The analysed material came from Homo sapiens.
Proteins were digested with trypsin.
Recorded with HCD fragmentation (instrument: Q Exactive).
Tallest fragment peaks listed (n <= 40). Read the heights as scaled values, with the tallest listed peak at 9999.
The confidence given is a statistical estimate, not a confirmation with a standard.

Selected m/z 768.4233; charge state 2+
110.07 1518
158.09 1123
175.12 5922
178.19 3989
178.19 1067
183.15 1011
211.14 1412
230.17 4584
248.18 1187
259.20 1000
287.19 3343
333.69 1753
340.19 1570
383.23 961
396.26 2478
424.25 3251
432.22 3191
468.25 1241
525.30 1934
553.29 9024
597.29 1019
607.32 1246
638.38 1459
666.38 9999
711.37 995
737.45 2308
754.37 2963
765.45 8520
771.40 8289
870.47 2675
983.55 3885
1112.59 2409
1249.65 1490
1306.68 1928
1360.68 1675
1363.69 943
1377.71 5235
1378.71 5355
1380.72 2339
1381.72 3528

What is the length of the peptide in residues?
Number of residues: 11.

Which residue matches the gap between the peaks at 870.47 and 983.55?
The gap comes to 113.08. The residue that fits is leucine or isoleucine (L/I), residue mass 113.08.

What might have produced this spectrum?
[+229.1629]-GHELVPLEQER - 0.99

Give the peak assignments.
y_1 +R = 175.12; y_3 +QE = 432.22; y_6 +PLE = 771.40; y_7 +V = 870.47; y_8 +L = 983.55; y_9 +E = 1112.59; y_10 +H = 1249.65; b_1 +[+229.1629]-G = 287.19; b_2 +H = 424.25; b_3 +E = 553.29; b_4 +L = 666.38; b_5 +V = 765.45; b_5++ = 383.23; y_1-NH3 = 158.09; y_6-NH3 = 754.37; a_1 = 259.20; a_2 = 396.26; a_3 = 525.30; a_4 = 638.38; a_5 = 737.45; internal PL-CO = 183.15; internal PL = 211.14; internal PLE = 340.19; internal PLEQ = 468.25; internal PLEQE = 597.29; imm. H = 110.07; tag ion = 230.17